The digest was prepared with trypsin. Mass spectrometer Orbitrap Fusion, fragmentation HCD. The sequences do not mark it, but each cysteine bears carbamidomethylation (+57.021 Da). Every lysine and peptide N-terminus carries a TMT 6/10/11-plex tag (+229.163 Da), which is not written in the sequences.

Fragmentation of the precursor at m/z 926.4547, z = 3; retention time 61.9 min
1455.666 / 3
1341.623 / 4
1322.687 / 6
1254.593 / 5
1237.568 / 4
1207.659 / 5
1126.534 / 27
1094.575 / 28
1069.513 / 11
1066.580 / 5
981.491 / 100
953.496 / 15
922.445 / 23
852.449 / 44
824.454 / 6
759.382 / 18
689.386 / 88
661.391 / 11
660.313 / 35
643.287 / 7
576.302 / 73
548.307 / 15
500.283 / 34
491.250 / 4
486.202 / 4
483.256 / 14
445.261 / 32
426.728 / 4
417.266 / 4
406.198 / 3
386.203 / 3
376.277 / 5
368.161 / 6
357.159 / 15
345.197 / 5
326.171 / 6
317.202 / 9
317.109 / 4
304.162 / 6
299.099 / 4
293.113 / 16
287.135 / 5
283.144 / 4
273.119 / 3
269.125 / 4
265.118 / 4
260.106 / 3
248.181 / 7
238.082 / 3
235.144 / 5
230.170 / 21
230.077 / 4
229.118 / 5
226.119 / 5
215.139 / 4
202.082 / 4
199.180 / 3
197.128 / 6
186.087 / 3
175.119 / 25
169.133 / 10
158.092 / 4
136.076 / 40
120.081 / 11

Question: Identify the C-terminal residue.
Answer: Arginine, R.

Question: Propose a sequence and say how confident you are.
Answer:
1. SQMIYEIIDNSQGFYVCPVER	99%

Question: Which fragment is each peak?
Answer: 120.081 = Imm-F, 136.076 = Imm-Y, 158.092 = y(1)-NH3+, 169.133 = int. PV-CO, 175.119 = y(1)+, 186.087 = int. QG, 197.128 = int. PV, 202.082 = int. NS, 229.118 = int. ID, 230.077 = int. DN, 230.170 = whole tag, 260.106 = int. QM, 265.118 = int. YE-CO, 273.119 = int. SQG, 287.135 = y(2)-NH3+, 293.113 = int. YE, 299.099 = int. DNS-H2O, 304.162 = y(2)+, 317.109 = int. DNS, 317.202 = b(1)+, 326.171 = int. PVE, 357.159 = int. VCP, 368.161 = int. GFY, 386.203 = y(3)-NH3+, 406.198 = int. IYE, 417.266 = a(2)+, 445.261 = b(2)+, 483.256 = y(4)-NH3+, 486.202 = int. CPVE, 500.283 = y(4)+, 548.307 = a(3)+, 576.302 = b(3)+, 643.287 = y(5)-NH3+, 660.313 = y(5)+, 661.391 = a(4)+, 689.386 = b(4)+, 759.382 = y(6)+, 824.454 = a(5)+, 852.449 = b(5)+, 922.445 = y(7)+, 953.496 = a(6)+, 981.491 = b(6)+, 1066.580 = a(7)+, 1069.513 = y(8)+, 1094.575 = b(7)+, 1126.534 = y(9)+, 1207.659 = b(8)+, 1237.568 = y(10)-NH3+, 1254.593 = y(10)+, 1322.687 = b(9)+, 1341.623 = y(11)+, 1455.666 = y(12)+

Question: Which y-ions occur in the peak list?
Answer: y1, y2, y4, y5, y6, y7, y8, y9, y10, y11 and y12.

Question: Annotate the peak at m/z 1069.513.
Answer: The peak at m/z 1069.513 is y(8)+: the last 8 residues (FYVCPVER), charge 1+.

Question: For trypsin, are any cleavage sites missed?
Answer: The peptide contains none.

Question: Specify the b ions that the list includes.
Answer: b1, b2, b3, b4, b5, b6, b7, b8 and b9.